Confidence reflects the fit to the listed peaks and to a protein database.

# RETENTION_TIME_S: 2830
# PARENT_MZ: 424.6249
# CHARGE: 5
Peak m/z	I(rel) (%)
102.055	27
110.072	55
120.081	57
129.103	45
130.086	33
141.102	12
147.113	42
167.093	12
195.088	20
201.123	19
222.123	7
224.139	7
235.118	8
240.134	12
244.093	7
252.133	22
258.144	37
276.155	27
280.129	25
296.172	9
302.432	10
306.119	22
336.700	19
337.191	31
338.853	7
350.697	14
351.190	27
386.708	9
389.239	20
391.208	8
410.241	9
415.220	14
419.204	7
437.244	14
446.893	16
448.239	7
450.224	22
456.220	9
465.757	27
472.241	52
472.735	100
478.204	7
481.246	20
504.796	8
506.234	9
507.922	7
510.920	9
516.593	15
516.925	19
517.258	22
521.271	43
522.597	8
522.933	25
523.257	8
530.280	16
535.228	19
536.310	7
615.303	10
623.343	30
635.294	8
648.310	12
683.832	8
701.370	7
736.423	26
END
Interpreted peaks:
147.113 → y1 +K
276.155 → y2 +E
389.239 → y3 +L
536.310 → y4 +F
623.343 → y5 +S
736.423 → y6 +L
437.244 → y7 2+ +H
465.757 → y8 2+ +G
530.280 → y9 2+ +E
240.134 → b6 3+
481.246 → b9 2+ +AGD
129.103 → y1-H2O
130.086 → y1-NH3
258.144 → y2-H2O
521.271 → y9-H2O 2+
296.172 → b2-H2O
410.241 → b3-NH3
701.370 → b6-NH3
350.697 → b6-H2O 2+
351.190 → b6-NH3 2+
386.708 → b7-NH3 2+
415.220 → b8-NH3 2+
472.241 → b9-H2O 2+
472.735 → b9-NH3 2+
615.303 → b12-NH3 2+
683.832 → b13-NH3 2+
167.093 → int. GH-CO
195.088 → int. GH
201.123 → int. LS
235.118 → int. PH
244.093 → int. AGD
478.204 → int. PHAGD
102.055 → imm. E
110.072 → imm. H
120.081 → imm. F
Potential peptides:
1) QK[+57.0215]LGPHAGDVEGHLSFLEK - 0.40
2) QKLGPH[+57.0215]AGDVEGHLSFLEK - 0.30
Observed mass: 2118.088 Da

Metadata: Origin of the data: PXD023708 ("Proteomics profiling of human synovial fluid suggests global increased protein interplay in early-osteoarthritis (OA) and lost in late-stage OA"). The sample was sourced from Homo sapiens. The study profiles the synovial fluid proteome of patients with late-stage knee osteoarthritis (arthroplasty), early knee osteoarthritis (arthroscopy for degenerative meniscal tear) and deceased controls without knee osteoarthritis. It examines differential expression and protein co-expression across the groups. Samples were measured mainly by data-independent acquisition, with some data-dependent runs. The sample: material: synovial fluid; clinical group: knee osteoarthritis. Enzyme used for proteolysis: trypsin. Which instrument and fragmentation? Q Exactive HF-X and HCD.